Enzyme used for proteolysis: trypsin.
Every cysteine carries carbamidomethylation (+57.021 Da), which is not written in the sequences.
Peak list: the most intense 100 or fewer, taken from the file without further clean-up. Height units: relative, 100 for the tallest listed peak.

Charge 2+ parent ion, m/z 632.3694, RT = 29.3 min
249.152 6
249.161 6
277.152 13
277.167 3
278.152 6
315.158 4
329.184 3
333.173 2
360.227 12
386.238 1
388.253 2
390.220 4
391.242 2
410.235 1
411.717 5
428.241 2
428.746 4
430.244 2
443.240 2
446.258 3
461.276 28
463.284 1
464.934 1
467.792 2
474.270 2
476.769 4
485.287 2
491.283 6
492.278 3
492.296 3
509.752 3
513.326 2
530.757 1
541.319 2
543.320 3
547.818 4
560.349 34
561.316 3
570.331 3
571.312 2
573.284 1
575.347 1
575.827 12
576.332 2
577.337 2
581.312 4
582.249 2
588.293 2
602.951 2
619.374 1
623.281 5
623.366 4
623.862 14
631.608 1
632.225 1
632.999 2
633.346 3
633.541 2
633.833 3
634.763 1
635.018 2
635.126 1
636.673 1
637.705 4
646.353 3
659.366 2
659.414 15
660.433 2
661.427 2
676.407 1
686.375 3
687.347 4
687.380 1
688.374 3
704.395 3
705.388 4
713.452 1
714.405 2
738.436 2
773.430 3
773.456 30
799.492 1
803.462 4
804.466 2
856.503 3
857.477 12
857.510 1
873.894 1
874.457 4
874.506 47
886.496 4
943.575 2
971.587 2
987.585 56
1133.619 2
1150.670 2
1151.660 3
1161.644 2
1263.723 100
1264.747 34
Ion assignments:
- 360.227: y3 +GKR
- 461.276: y4 +T
- 560.349: y5 +V
- 659.414: y6 +V
- 773.456: y7 +N
- 874.506: y8 +T
- 987.585: y9 +L
- 575.827: y10 2+ +Y
- 277.152: b2 +LY
- 491.283: b4 +LT
- 704.395: b6 +NV
- 803.462: b7 +V
- 543.320: y5-NH3
- 856.503: y8-H2O
- 857.477: y8-NH3
- 428.746: y8-H2O 2+
- 485.287: y9-H2O 2+
- 1133.619: y10-NH3
- 588.293: b5-NH3
- 686.375: b6-H2O
- 886.496: b8-H2O
- 249.161: a2
- 463.284: a4
- 623.366: precursor-H2O 2+
- 623.862: precursor-NH3 2+
- 386.238: int VTGK
- 576.332: y10 2+ isotope
- 687.380: b6-H2O isotope
- 804.466: b7 isotope
- 857.510: y8-H2O isotope
Matches:
- LYLTNVVTGKR, very high, 99%
Calculated mass: 1262.7347 Da | Intensity explained: 52% | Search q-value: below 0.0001 | Order taken from the database: G9-R11